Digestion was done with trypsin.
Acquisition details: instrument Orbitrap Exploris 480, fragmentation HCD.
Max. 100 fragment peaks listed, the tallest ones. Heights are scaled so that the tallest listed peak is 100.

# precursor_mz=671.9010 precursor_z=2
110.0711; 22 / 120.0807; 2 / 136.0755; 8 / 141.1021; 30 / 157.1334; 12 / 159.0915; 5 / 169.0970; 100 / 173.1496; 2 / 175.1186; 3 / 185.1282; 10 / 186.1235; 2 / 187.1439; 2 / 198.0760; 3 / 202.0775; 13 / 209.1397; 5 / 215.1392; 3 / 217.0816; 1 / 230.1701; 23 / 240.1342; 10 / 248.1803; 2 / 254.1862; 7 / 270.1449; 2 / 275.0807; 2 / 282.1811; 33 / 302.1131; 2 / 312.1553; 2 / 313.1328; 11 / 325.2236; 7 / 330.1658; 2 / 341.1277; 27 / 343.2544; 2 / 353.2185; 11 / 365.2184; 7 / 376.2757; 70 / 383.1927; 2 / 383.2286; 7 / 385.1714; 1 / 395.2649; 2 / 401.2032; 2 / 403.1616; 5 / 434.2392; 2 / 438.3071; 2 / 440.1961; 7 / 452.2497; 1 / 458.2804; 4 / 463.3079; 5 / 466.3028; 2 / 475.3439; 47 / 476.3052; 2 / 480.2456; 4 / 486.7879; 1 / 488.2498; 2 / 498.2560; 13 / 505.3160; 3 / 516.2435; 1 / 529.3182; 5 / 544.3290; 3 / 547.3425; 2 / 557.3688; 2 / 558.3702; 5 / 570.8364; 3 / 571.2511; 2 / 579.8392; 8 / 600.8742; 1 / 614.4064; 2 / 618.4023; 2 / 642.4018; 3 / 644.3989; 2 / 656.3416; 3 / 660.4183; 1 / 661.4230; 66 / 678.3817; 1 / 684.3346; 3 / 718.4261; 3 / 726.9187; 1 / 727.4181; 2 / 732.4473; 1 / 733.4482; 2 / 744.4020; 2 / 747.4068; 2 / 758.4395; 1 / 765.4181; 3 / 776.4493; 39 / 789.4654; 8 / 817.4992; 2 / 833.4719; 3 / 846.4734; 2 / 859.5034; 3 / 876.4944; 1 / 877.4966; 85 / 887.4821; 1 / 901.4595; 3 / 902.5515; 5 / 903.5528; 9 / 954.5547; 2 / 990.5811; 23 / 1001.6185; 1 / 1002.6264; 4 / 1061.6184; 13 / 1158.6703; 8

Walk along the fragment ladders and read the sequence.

Neutral mass 1341.787 Da (precursor m/z 671.9010, 2+).

y ions, from the C-terminus, starting at water plus a proton (19.018):
y1 376.2757: +357.2579 = K(+229.16)
y2 475.3439: +99.0682 = V
y3 661.4230: +186.0791 = W
y4 776.4493: +115.0263 = D
y5 877.4966: +101.0473 = T
y6 990.5811: +113.0845 = L/I
y7 1061.6184: +71.0373 = A
y8 1158.6703: +97.0519 = P
Subtracting the last y ion from MH+: 184.12 = perhaps A + L/I (order unknown)

The b series goes from the N-terminus, and its starting value is a proton (1.007):
b2 185.1282: +184.1209 = perhaps A + L/I (order unknown)
b3 282.1811: +97.0529 = P
b4 353.2185: +71.0374 = A
b5 466.3028: +113.0843 = L/I

That gives [gap 184.1209]PALTDWVK[TMT6plex]; these steps do not settle the rest. Leu and Ile weigh the same, so both are written L.

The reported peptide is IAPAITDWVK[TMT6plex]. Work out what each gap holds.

184.1209: IA, 184.121 by calculation
The peptide's calculated mass is 1341.786 Da.

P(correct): 0.99
Ion assignments: {"376.2757": "y1 +K[TMT6plex]", "475.3439": "y2 +V", "661.4230": "y3 +W", "776.4493": "y4 +D", "877.4966": "y5 +T", "990.5811": "y6 +I", "1061.6184": "y7 +A", "1158.6703": "y8 +P", "579.8392": "y8^2", "185.1282": "b2 +IA", "282.1811": "b3 +P", "353.2185": "b4 +A", "466.3028": "b5 +I", "644.3989": "y3-NH3", "758.4395": "y4-H2O", "486.7879": "y6-H2O^2", "570.8364": "y8-H2O^2", "157.1334": "a2", "254.1862": "a3", "325.2236": "a4", "438.3071": "a5", "141.1021": "int(AP-CO)", "169.0970": "int(AP)", "187.1439": "int(IT-CO)", "215.1392": "int(IT)", "217.0816": "int(TD)", "240.1342": "int(APA)", "302.1131": "int(DW)", "312.1553": "int(ITD-H2O)", "330.1658": "int(ITD)", "383.2286": "int(PAIT)", "401.2032": "int(AITD)", "403.1616": "int(TDW)", "498.2560": "int(PAITD)", "516.2435": "int(ITDW)", "684.3346": "int(PAITDW)", "159.0915": "immonium W", "230.1701": "cleaved tag"}